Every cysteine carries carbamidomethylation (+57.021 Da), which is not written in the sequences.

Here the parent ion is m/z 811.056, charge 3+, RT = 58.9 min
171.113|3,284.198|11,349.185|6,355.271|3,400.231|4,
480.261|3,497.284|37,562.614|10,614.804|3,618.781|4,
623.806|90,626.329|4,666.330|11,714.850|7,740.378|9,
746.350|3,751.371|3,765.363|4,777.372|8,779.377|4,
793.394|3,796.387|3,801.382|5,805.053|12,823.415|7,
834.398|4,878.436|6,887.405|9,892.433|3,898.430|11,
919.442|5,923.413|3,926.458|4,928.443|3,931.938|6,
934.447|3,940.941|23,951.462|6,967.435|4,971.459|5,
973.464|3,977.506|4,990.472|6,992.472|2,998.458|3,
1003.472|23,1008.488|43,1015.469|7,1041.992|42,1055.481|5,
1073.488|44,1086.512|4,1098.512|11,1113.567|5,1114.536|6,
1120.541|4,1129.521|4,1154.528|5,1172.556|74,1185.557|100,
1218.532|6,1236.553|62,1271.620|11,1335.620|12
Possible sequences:
1. AFSEVPDRAPDSRPEEALDSSR - 90%
Modified residues: none
Chemical formula: C101H159N31O39
Calculated mass: 2430.1411 Da
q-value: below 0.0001
From protein: Transmembrane protein 119 (TMEM119, Q4V9L6)
Organism: Homo sapiens
Observed mass: 2430.146 Da
Stretches of unproven order: A1-D7, P10-D11, S12-R13, P14-E15, A17-D19, S20-R22
Peak identities:
171.113|3 (?),284.198|11 (?),349.185|6 (y3),355.271|3 (?),400.231|4 (?),
480.261|3 (?),497.284|37 (?),562.614|10 (?),614.804|3 (y11-H2O 2+),618.781|4 (?),
623.806|90 (y11 2+),626.329|4 (?),666.330|11 (?),714.850|7 (b13 2+),740.378|9 (?),
746.350|3 (b7),751.371|3 (?),765.363|4 (y14 2+),777.372|8 (y7),779.377|4 (?),
793.394|3 (?),796.387|3 (?),801.382|5 (?),805.053|12 (prec-H2O 3+),823.415|7 (?),
834.398|4 (y15-H2O 2+),878.436|6 (?),887.405|9 (?),892.433|3 (b16 2+),898.430|11 (?),
919.442|5 (?),923.413|3 (?),926.458|4 (?),928.443|3 (?),931.938|6 (?),
934.447|3 (?),940.941|23 (y17-NH3 2+),951.462|6 (?),967.435|4 (?),971.459|5 (?),
973.464|3 (b9),977.506|4 (?),990.472|6 (y18-NH3 2+),992.472|2 (?),998.458|3 (?),
1003.472|23 (y9),1008.488|43 (?),1015.469|7 (?),1041.992|42 (b19 2+),1055.481|5 (?),
1073.488|44 (?),1086.512|4 (?),1098.512|11 (y20-NH3 2+),1113.567|5 (?),1114.536|6 (?),
1120.541|4 (?),1129.521|4 (?),1154.528|5 (?),1172.556|74 (?),1185.557|100 (b11),
1218.532|6 (?),1236.553|62 (?),1271.620|11 (?),1335.620|12 (?)

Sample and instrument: The study's record names Homo sapiens and Toxoplasma gondii RH. Sample details: strain: RH AP2XII-1 mAID / AP2XI-2 mAID; material: infected human foreskin fibroblast cells; genotype: AP2XII-1 and AP2XI-2 conditional double knockdown (auxin-inducible degron); treatment: indole-3-acetic acid (AP2 depletion); time: 48 h; medium: DMEM with 10% fetal bovine serum. Enzyme: trypsin. The instrument used was Q Exactive HF.